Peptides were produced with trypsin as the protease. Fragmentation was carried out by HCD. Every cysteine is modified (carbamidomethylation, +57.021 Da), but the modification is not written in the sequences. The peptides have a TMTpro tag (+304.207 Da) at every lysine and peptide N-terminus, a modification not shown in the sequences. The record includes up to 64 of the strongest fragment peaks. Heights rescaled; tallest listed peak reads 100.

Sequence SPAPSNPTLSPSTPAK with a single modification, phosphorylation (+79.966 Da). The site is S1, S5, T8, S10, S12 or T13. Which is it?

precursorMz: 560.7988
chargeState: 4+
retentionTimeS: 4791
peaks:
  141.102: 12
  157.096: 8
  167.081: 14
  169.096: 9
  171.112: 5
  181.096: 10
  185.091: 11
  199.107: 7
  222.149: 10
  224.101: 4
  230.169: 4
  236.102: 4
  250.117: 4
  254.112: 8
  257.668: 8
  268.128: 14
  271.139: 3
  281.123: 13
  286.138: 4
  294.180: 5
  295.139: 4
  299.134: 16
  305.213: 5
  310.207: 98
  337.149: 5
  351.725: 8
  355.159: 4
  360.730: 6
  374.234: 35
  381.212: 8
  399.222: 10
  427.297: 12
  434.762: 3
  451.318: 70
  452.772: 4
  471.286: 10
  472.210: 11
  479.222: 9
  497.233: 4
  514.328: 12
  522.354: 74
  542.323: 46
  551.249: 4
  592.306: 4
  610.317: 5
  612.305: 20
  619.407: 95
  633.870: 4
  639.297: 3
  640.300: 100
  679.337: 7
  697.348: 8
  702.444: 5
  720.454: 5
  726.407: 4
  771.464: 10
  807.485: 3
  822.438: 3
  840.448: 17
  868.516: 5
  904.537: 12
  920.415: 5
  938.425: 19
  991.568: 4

Modification site S1, peptide S[Phospho]PAPSNPTLSPSTPAK. Evidence: b1 at 472.210 and b3 at 640.300. Fits S1. Does not fit S5. Ion evidence (b1 at 472.210, b3 at 640.300 and b6 at 938.425) fits S1, not T8. b1 at 472.210, b3 at 640.300 and b6 at 938.425: consistent with S1, not with S10.

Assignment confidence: 0.99
Identified fragments: y1 at 451.318; y2 at 522.354; y3 at 619.407; y3^2+ at 310.207; y4 at 720.454; y4^2+ at 360.730; y5 at 807.485; y6 at 904.537; y6^2+ at 452.772; y7 at 991.568; b1 at 472.210; b3 at 640.300; b6 at 938.425; y4-H2O at 702.444; y4-H2O^2+ at 351.725; b2-H3PO4 at 471.286; b2-H2O at 551.249; b3-H3PO4 at 542.323; b5-H3PO4 at 726.407; b6-H3PO4 at 840.448; b6-H2O at 920.415; a3 at 612.305; internal-PA-CO at 141.102; internal-PS-CO at 157.096; internal-PS-H2O at 167.081; internal-PA at 169.096; internal-PT-CO at 171.112; internal-PT-H2O at 181.096; internal-PS at 185.091; internal-PT at 199.107; internal-PST-H2O at 268.128; internal-PSN-H2O at 281.123; internal-PST at 286.138; internal-PSN at 299.134; internal-PTLS at 399.222; internal-PSNPT at 497.233; internal-PSNPTL at 610.317; tag ion at 305.213